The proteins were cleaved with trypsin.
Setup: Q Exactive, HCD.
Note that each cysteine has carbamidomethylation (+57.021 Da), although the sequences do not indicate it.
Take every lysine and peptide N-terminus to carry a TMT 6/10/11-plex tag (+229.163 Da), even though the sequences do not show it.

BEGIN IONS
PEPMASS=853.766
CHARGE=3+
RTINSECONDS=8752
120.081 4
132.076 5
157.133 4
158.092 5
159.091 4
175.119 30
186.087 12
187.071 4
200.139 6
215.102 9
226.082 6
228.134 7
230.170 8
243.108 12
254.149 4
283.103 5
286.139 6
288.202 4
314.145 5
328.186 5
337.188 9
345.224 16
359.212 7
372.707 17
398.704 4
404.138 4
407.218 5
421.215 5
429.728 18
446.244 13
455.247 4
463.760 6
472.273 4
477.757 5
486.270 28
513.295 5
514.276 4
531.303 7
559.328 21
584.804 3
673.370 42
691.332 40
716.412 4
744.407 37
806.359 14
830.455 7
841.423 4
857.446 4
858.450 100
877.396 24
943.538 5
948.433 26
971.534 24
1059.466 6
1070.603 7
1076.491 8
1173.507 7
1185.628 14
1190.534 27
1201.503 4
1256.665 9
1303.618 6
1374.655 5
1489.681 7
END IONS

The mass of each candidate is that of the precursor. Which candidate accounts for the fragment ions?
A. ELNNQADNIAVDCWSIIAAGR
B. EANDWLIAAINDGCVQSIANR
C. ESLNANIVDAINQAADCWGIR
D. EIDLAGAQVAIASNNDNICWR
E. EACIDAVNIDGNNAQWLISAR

ESLNANIVDAINQAADCWGIR, candidate C. Looking at matched b and y ions, we get 2 for A, 2 for B, 23 for C, 2 for D and 2 for E.

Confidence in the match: 99%
Peaks accounted for:
mz,ion
158.092,y1-NH3
159.091,immonium W
175.119,y1
186.087,int. NA
187.071,int. DA
200.139,int. LN-CO
215.102,int. VD
228.134,int. LN
230.170,tag ion
243.108,int. NQ
286.139,int. VDA
288.202,y2
314.145,int. NQA
328.186,int. IVD
345.224,y3
359.212,b1
404.138,int. CWG
446.244,b2
513.295,y4-H2O
514.276,y4-NH3
531.303,y4
559.328,b3
673.370,b4
691.332,y5
716.412,a5
744.407,b5
806.359,y6
830.455,a6
841.423,b6-NH3
858.450,b6
877.396,y7
943.538,a7
948.433,y8
971.534,b7
1059.466,y9-NH3
1070.603,b8
1076.491,y9
1173.507,y10-NH3
1185.628,b9
1190.534,y10
1256.665,b10
1303.618,y11
1374.655,y12
1489.681,y13